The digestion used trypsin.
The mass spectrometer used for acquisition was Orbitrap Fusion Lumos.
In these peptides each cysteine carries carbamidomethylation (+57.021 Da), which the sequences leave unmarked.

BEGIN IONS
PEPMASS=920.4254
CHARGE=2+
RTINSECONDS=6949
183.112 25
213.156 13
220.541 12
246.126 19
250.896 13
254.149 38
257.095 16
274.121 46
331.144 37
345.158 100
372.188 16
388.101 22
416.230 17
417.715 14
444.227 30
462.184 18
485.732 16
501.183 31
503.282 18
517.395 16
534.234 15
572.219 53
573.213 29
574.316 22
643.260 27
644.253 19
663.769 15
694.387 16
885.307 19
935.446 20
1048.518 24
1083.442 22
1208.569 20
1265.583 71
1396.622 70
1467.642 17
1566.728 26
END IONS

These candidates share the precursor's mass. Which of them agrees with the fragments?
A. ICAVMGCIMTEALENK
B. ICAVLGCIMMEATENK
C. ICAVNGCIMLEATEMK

Option A, ICAVMGCIMTEALENK. Matched b and y ion counts: 10 for A, 5 for B and 5 for C.

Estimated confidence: 99%
Matched peaks:
a2+	246.126
b2+	274.121
internal CAV	331.144
b3+	345.158
y3-H2O+	372.188
a4+	416.230
b4+	444.227
internal CAVM	462.184
y4+	503.282
y5+	574.316
y8+	935.446
y10+	1208.569
y11+	1265.583
y12+	1396.622
y14+	1566.728